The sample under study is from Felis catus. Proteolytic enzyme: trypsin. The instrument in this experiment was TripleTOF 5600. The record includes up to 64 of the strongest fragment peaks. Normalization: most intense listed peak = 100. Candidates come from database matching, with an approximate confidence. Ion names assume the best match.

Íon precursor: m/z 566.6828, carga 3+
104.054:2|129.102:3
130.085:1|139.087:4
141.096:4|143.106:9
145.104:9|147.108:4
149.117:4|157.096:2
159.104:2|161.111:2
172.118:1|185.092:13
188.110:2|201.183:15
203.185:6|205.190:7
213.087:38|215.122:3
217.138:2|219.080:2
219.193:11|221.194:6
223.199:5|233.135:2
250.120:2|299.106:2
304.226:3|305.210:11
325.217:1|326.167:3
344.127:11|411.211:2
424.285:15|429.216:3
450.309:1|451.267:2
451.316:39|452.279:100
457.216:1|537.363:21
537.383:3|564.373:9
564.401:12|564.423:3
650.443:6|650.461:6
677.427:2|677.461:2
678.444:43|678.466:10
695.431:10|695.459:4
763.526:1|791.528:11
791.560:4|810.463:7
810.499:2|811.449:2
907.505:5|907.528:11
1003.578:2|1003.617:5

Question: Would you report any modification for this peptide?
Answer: Yes. Present: an iTRAQ 8-plex tag on the N-terminus and an iTRAQ 8-plex tag on K9.

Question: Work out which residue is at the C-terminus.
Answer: K = lysine.

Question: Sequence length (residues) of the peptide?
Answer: Number of residues: 9.

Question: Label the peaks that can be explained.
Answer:
451.32,y1 +K[+304.2054]
564.40,y2 +L
695.43,y3 +M
810.46,y4 +D
907.53,y5 +P
452.28,b1 +[+304.2054]-F
678.44,b3 +LI
791.53,b4 +L
1003.62,b6 +PD
677.43,y3-H2O
1003.58,y6-NH3
424.29,a1
537.36,a2
650.46,a3
185.09,internal-PD-CO
213.09,internal-PD
326.17,internal-LPD
344.13,internal-PDM
104.05,M immonium
305.21,tag ion

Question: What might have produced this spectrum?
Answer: [+304.2054]-FLILPDMLK[+304.2054]
Reliability: 0.99